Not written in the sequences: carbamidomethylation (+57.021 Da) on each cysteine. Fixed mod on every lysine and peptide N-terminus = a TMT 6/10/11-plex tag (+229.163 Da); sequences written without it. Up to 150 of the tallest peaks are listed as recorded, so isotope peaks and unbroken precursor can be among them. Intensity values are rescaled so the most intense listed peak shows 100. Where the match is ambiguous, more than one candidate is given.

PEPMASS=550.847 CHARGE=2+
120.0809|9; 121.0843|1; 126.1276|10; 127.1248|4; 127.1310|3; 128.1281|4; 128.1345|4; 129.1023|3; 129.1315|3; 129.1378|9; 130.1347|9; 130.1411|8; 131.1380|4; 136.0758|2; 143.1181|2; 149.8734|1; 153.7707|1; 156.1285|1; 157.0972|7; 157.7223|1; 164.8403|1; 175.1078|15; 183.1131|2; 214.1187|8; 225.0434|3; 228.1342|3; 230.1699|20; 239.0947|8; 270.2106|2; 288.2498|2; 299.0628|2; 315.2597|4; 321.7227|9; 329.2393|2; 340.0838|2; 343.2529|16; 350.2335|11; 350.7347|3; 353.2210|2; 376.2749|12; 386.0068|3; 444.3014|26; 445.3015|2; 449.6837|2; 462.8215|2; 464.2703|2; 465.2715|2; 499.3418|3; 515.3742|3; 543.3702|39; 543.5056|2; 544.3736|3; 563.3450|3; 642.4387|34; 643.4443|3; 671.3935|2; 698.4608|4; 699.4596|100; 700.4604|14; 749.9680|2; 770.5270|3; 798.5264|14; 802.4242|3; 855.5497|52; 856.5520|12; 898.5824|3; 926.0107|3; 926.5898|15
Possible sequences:
  ITVVGVGAVG [0.99]
Chemical formula: C47[13C]4H90N11[15N]O14
Monoisotopic mass: 1099.6804 Da
Bond coverage: 8 of 9
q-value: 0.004
Specificity: one end was not made by the enzyme
Order not shown by the fragments: V9-G10
Interpreted peaks:
| m/z | ion |
|---|---|
| 699.4596 | b_5 |
| 855.5497 | b_7 |
| 543.3702 | b_3 |
| 642.4387 | b_4 |
| 444.3014 | b_2 |
| 230.1699 | tag ion |
| 343.2529 | b_1 |
| 175.1078 | y_2 |
| 926.5898 | b_8 |
| 700.4604 | b_5+i |
| 798.5264 | b_6 |
| 856.5520 | b_7+i |
| 126.1276 | tag reporter |
| 129.1378 | tag reporter |
| 130.1347 | tag reporter |
| 130.1411 | tag reporter |
| 214.1187 | int. GVG |
| 157.0972 | y_2-H2O |
| 128.1281 | tag reporter |
| 127.1248 | tag reporter |
| 315.2597 | a_1 |
| 131.1380 | tag reporter |
| 128.1345 | tag reporter |
| 515.3742 | a_3 |
| 127.1310 | tag reporter |
| 544.3736 | b_3+i |
| 643.4443 | b_4+i |
| 228.1342 | y_3-H2O |
| 129.1315 | tag reporter |
| 445.3015 | b_2+i |

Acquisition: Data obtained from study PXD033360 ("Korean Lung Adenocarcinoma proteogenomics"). Sample source (organism): Homo sapiens. The sample: material: lung tissue; clinical group: never-smoker lung adenocarcinoma without EGFR or ALK alteration; extract: tryptic peptides, high-pH reversed-phase fraction, global proteome; fraction: 12. Proteins were proteolysed with trypsin. The instrument in this experiment was Q Exactive; ions were fragmented by HCD.